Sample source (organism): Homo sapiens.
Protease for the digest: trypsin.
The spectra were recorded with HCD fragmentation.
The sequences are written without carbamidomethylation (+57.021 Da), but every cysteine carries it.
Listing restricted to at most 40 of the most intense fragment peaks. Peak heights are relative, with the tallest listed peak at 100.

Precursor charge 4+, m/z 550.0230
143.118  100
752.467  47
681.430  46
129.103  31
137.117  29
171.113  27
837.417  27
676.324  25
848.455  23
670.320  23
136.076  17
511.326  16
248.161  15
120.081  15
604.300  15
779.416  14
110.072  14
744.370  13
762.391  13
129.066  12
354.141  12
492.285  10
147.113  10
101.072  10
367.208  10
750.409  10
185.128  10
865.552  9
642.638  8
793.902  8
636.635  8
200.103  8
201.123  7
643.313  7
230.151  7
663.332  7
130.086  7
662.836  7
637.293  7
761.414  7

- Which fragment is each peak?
  147.113 y1 +K
248.161 y2 +T
492.285 y4 +ML
848.455 y8
662.836 y12^2
744.370 y13^2 +Y
793.902 y14^2 +V
837.417 y15^2 +S
604.300 y16^3 +H
642.638 y17^3 +N[Deamidated]
676.324 y18^3 +T
171.113 b2 +AV
129.103 y1-H2O
130.086 y1-NH3
230.151 y2-H2O
143.118 a2
101.072 internal GA-CO
129.066 internal GA
185.128 internal AL
201.123 internal VT
354.141 internal TN[Deamidated]H
110.072 imm. H
136.076 imm. Y
663.332 y12^2 iso1

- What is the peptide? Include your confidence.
  AVTN[Deamidated]HSVYCSTKGALDMLTK (95%)

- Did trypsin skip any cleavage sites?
  Cleavage did not occur after K12; the total is 1.

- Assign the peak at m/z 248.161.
  m/z 248.161 corresponds to y2, i.e. the last 2 residues (TK), charge 1+.

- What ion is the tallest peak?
  The ion at m/z 143.118 is a2, corresponding to the first 2 residues (AV), charge 1+, minus CO.